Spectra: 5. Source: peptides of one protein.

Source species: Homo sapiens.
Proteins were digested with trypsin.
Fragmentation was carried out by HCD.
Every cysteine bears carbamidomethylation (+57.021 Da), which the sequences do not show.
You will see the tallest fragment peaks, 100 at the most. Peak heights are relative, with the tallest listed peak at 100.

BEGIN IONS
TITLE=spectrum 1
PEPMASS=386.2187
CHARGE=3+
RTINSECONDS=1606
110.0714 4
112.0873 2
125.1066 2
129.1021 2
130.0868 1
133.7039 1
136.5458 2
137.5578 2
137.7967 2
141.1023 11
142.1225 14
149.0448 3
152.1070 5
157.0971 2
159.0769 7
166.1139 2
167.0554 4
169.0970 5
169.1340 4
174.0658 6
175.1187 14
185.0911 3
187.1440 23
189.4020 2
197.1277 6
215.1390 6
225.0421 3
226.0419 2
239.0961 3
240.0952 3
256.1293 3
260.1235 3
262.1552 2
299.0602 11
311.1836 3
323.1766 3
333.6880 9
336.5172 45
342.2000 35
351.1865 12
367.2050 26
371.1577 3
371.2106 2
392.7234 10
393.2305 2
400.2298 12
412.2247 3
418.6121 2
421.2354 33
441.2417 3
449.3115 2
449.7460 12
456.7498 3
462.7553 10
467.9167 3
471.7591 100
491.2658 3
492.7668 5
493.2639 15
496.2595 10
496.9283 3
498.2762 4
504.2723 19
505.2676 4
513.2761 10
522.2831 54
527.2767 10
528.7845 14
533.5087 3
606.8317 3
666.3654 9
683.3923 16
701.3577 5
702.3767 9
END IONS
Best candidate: LTTGTPASPRR - near certain
Ions assigned: 471.7591 = y9++ | 522.2831 = y10++ | 342.2000 = y6++ | 421.2354 = y8++ | 187.1440 = a2 | 683.3923 = y6 | 175.1187 = y1 | 141.1023 = int. PA-CO | 392.7234 = y7++ | 513.2761 = y10-H2O++ | 462.7553 = y9-H2O++ | 333.6880 = y6-NH3++ | 666.3654 = y6-NH3 | 159.0769 = int. TG | 197.1277 = b2-H2O | 215.1390 = b2 | 169.0970 = int. PA | 498.2762 = y4-NH3 | 256.1293 = int. GTP | 185.0911 = int. SP | 260.1235 = int. TTG | 157.0971 = int. SP-CO | 112.0873 = imm(R-NH3) | 166.1139 = y2++

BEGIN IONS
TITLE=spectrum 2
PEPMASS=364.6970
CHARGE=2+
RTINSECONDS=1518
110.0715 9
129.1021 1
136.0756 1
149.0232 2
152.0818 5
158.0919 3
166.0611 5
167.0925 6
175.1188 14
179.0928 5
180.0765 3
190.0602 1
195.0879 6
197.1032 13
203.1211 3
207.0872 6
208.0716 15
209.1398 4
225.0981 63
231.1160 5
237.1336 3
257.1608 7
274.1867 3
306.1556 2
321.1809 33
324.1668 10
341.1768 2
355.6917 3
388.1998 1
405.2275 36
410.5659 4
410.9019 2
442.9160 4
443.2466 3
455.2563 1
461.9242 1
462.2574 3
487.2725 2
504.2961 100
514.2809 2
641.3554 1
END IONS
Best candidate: SHVMVR - near certain
Ions assigned: 504.2961 = y4 | 225.0981 = b2 | 405.2275 = y3 | 321.1809 = y5++ | 175.1188 = y1 | 197.1032 = a2 | 324.1668 = b3 | 110.0715 = imm(H) | 257.1608 = y2-NH3 | 207.0872 = b2-H2O | 231.1160 = int. VM | 209.1398 = int. HV-CO | 237.1336 = int. HV | 203.1211 = int. VM-CO | 274.1867 = y2 | 158.0919 = y1-NH3 | 355.6917 = precursor-H2O++ | 487.2725 = y4-NH3 | 306.1556 = b3-H2O | 388.1998 = y3-NH3 | 641.3554 = y5

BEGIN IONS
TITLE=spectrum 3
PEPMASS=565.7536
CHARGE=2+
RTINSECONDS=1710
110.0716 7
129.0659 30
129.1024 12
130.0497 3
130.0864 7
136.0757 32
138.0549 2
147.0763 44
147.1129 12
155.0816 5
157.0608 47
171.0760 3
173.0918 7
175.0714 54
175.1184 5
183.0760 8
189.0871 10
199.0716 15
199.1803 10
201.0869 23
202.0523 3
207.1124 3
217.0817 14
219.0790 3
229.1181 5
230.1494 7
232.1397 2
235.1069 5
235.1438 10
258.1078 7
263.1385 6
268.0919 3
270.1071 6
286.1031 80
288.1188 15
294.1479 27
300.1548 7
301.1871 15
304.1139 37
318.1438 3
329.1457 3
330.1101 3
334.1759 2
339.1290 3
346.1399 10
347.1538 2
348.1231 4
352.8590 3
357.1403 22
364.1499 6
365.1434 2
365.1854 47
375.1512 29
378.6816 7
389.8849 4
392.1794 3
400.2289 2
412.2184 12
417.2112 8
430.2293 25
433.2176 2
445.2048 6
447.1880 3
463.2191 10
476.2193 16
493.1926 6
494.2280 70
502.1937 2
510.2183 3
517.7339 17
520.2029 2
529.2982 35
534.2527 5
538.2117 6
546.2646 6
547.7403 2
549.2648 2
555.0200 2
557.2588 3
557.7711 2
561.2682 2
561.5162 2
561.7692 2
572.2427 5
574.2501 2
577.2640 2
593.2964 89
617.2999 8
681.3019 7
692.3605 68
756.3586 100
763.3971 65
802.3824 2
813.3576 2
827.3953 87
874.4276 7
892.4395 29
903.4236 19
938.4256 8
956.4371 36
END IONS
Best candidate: SSEAYVEAM[Oxidation]K - near certain
Ions assigned: 756.3586 = y6 | 593.2964 = y5 | 827.3953 = y7 | 286.1031 = b3-H2O | 494.2280 = y4 | 692.3605 = y6-CH4SO | 763.3971 = y7-CH4SO | 175.0714 = b2 | 157.0608 = b2-H2O | 365.1854 = y3 | 147.0763 = a2 | 304.1139 = b3 | 956.4371 = y8 | 529.2982 = y5-CH4SO | 136.0757 = imm(Y) | 892.4395 = y8-CH4SO | 375.1512 = b4 | 294.1479 = y2 | 430.2293 = y4-CH4SO | 201.0869 = int. EA | 357.1403 = b4-H2O | 476.2193 = y4-H2O | 199.0716 = int. SE-H2O | 288.1188 = int. SEA | 301.1871 = y3-CH4SO | 217.0817 = int. SE | 147.1129 = y1 | 129.1024 = y1-H2O | 463.2191 = int. EAYV | 189.0871 = int. SE-CO | 235.1438 = int. YV-CO | 346.1399 = int. EAY-H2O | 938.4256 = y8-H2O | 183.0760 = int. EA-H2O | 230.1494 = y2-CH4SO | 378.6816 = y6++ | 300.1548 = int. VEA | 173.0918 = int. EA-CO | 130.0864 = y1-NH3 | 263.1385 = int. YV | 538.2117 = b5 | 270.1071 = int. SEA-H2O | 364.1499 = int. EAY | 235.1069 = int. AY | 229.1181 = int. VE | 348.1231 = int. EAM[Oxidation] | 392.1794 = int. YVE | 330.1101 = int. EAM[Oxidation]-H2O | 447.1880 = int. VEAM[Oxidation] | 510.2183 = a5 | 207.1124 = int. AY-CO | 219.0790 = int. AM[Oxidation] | 347.1538 = a4 | 334.1759 = int. AYV | 520.2029 = b5-H2O

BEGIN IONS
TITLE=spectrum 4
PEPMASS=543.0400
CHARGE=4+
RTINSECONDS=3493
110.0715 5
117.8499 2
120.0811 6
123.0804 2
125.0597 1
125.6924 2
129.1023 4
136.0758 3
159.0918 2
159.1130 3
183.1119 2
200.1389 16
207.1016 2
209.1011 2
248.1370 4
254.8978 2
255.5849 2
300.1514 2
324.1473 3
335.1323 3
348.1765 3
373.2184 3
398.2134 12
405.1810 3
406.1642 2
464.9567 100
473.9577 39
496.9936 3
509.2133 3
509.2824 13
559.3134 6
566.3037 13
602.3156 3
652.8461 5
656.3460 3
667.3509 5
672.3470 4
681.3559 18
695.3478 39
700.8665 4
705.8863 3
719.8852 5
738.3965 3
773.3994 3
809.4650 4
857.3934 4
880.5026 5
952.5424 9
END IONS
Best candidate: RPSGPAELGTWHALHSVTPR - near certain
Ions assigned: 695.3478 = b7 | 681.3559 = y12++ | 509.2824 = y9++ | 566.3037 = b6 | 398.2134 = b4 | 559.3134 = y5 | 880.5026 = y8 | 110.0715 = imm(H) | 667.3509 = a7 | 652.8461 = y11++ | 672.3470 = y12-H2O++ | 248.1370 = b5++ | 809.4650 = y7 | 348.1765 = b7++ | 602.3156 = y10++ | 373.2184 = y3 | 159.0918 = imm(W)

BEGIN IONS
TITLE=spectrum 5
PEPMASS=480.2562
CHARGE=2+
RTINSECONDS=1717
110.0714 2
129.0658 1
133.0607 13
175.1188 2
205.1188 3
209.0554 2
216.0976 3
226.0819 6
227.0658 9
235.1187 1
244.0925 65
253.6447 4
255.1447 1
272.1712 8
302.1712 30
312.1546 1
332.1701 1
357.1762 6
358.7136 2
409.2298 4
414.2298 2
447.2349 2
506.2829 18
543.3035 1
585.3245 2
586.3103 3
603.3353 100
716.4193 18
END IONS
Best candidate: DQLPPHPR - near certain
Ions assigned: 603.3353 = y5 | 244.0925 = b2 | 302.1712 = y5++ | 716.4193 = y6 | 506.2829 = y4 | 227.0658 = b2-NH3 | 272.1712 = y2 | 226.0819 = b2-H2O | 357.1762 = b3 | 409.2298 = y3 | 253.6447 = y4++ | 216.0976 = a2 | 586.3103 = y5-NH3 | 358.7136 = y6++ | 414.2298 = y7-NH3++ | 175.1188 = y1 | 110.0714 = imm(H) | 235.1187 = int. PH | 332.1701 = int. PPH | 255.1447 = y2-NH3

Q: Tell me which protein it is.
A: GAS2-like protein 1 (GAS2L1, Q99501).

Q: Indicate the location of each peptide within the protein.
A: SSEAYVEAMK (21-30), SHVMVR (251-256), DQLPPHPR (340-347), LTTGTPASPRR (387-397), RPSGPAELGTWHALHSVTPR (655-674).

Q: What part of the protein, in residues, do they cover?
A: covered=55; length=681 residues; coverage=8%